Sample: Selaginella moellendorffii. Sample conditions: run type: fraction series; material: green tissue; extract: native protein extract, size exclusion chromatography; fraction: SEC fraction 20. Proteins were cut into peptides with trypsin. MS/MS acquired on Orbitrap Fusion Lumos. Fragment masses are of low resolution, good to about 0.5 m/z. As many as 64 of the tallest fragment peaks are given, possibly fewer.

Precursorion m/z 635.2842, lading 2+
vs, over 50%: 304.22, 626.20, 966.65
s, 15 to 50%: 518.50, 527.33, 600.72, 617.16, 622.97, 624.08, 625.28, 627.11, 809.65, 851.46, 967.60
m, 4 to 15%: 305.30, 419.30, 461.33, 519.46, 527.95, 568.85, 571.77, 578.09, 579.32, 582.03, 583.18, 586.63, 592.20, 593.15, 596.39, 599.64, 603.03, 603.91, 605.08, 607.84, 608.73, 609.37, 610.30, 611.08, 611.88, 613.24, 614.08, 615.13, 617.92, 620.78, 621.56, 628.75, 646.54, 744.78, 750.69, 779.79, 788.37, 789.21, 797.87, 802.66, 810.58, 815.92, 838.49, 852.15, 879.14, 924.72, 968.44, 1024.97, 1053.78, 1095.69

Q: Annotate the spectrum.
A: 304.22 is y2 | 419.30 is y3 | 518.50 is y4 | 646.54 is y5 | 809.65 is y6 | 924.72 is y7 | 1053.78 is y8 | 527.33 is y8++ | 461.33 is b4 | 851.46 is b7 | 966.65 is b8 | 1095.69 is b9 | 596.39 is a5 | 626.20 is precursor-H2O++ | 519.46 is y4 M+1 | 810.58 is y6 M+1 | 967.60 is b8 M+1

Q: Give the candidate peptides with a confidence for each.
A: TDEDYKVDER
Estimated confidence: confident, 99%
Could also be: none

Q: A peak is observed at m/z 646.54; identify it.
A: The m/z 646.54 peak is y5, meaning the last 5 residues (KVDER), charge 1+.

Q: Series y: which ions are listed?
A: y2, y3, y4, y5, y6, y7 and y8.

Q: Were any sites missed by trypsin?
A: n = 1; after K6.